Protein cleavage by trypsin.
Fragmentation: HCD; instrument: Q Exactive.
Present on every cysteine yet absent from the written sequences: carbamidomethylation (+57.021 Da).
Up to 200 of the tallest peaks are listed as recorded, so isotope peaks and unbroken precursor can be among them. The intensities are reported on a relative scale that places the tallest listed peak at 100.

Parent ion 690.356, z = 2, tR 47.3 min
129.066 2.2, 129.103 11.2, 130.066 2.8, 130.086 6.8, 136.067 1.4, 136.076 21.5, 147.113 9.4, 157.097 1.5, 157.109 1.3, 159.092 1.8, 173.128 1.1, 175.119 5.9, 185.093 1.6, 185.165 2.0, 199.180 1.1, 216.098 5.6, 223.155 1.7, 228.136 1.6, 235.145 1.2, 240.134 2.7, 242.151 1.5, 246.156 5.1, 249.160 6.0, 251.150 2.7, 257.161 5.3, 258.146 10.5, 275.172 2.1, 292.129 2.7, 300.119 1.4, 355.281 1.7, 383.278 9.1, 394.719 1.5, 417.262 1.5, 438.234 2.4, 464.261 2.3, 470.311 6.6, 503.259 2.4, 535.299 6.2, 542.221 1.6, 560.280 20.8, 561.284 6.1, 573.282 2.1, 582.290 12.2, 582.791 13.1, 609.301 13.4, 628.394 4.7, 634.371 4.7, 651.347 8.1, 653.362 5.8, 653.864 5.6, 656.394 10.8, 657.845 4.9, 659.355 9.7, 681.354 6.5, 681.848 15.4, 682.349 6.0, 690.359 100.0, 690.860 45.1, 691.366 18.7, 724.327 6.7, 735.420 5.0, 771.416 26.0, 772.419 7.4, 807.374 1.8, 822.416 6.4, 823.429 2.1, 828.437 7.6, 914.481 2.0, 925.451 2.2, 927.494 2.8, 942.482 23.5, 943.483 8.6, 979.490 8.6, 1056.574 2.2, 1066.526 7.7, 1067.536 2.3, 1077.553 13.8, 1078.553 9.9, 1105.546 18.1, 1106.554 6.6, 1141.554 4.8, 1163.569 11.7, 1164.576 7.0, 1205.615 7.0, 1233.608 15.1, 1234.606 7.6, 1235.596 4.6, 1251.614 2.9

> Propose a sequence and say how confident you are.
RLISWN(deam)GNYQK (99%)

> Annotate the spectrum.
* 690.359 = precursor 2+
* 690.860 = precursor 2+ 13C
* 771.416 = b6
* 942.482 = b8
* 136.076 = imm Y
* 691.366 = precursor 2+ 13C2
* 1105.546 = b9
* 681.848 = precursor-NH3 2+
* 1233.608 = b10
* 1077.553 = a9
* 609.301 = y5
* 129.103 = y1-H2O
* 656.394 = b5
* 258.146 = y2-NH3
* 1078.553 = a9 13C
* 147.113 = y1
* 383.278 = b3
* 943.483 = b8 13C
* 1234.606 = b10 13C
* 828.437 = b7
* 772.419 = b6 13C
* 1205.615 = a10
* 130.086 = y1-NH3
* 724.327 = y6
* 1106.554 = b9 13C
* 470.311 = b4
* 681.354 = precursor-H2O 2+
* 682.349 = precursor-NH3 2+ 13C
* 257.161 = y2-H2O
* 628.394 = a5
* 292.129 = YQ internal
* 438.234 = y3
* 925.451 = b8-NH3
* 275.172 = y2
* 914.481 = a8
* 159.092 = imm W
* 355.281 = a3

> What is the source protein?
Echinoderm microtubule-associated protein-like 1 (Eml1, Q05BC3), residues 482 to 492.

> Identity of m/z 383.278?
Ion b3 is the peak at m/z 383.278: the first 3 residues (RLI), charge 1+.

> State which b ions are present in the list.
b3, b4, b5, b6, b7, b8, b9 and b10.